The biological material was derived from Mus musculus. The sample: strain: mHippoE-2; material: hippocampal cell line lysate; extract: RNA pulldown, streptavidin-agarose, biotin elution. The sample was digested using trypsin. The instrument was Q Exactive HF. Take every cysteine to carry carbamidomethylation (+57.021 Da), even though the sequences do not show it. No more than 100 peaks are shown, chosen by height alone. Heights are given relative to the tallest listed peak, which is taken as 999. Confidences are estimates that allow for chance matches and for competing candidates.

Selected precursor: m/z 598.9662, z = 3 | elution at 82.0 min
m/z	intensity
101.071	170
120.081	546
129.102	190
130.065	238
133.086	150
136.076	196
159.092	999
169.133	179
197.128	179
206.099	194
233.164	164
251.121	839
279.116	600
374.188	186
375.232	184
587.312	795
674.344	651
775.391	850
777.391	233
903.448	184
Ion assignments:
- y3 +SLR, 375.232
- y5 +PD, 587.312
- y6 +S, 674.344
- y7 +T, 775.391
- y8 +Q, 903.448
- b2 +MF, 279.116
- b3-H2O, 374.188
- a2, 251.121
- Q immonium, 101.071
- F immonium, 120.081
- W immonium, 159.092
Best hit: MFIGGLSWQTSPDSLR (90%)
Calculated monoisotopic mass: 1793.8771 Da
Explained intensity: 78%
Measured neutral mass: 1793.877 Da
Residues whose order the peaks leave open: M1-F2, I3-W8, P12-D13, S14-R16